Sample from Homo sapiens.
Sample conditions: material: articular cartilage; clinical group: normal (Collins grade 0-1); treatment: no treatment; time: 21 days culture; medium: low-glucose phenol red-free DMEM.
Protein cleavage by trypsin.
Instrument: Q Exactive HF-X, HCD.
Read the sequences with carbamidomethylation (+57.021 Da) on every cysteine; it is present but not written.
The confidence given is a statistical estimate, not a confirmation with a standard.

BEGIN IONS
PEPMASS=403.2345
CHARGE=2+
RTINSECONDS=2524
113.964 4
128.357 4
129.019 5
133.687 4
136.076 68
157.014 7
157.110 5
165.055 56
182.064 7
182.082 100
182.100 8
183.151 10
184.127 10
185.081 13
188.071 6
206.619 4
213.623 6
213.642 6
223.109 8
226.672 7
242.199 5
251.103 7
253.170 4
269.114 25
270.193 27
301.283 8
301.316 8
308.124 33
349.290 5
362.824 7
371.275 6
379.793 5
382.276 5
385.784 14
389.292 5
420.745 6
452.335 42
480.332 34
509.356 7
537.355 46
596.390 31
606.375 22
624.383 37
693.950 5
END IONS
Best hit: RLPIGSY (confidence 0.95)
PTMs: none
Calculated mass: 804.4494 Da
Precursor error: +6.3 ppm
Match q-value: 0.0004
From protein: Mimecan (OGN, P20774)
Precursor neutral mass: 804.454 Da
Specificity: one end was not made by the enzyme
Matched peaks: 182.08 y1 | 269.11 y2 | 270.19 b2 | 480.33 b4 | 537.36 b5 | 624.38 b6 | 251.10 y2-18 | 308.12 y3-18 | 253.17 b2-17 | 606.38 b6-18 | 242.20 a2 | 452.34 a4 | 509.36 a5 | 596.39 a6 | 136.08 imm(Y)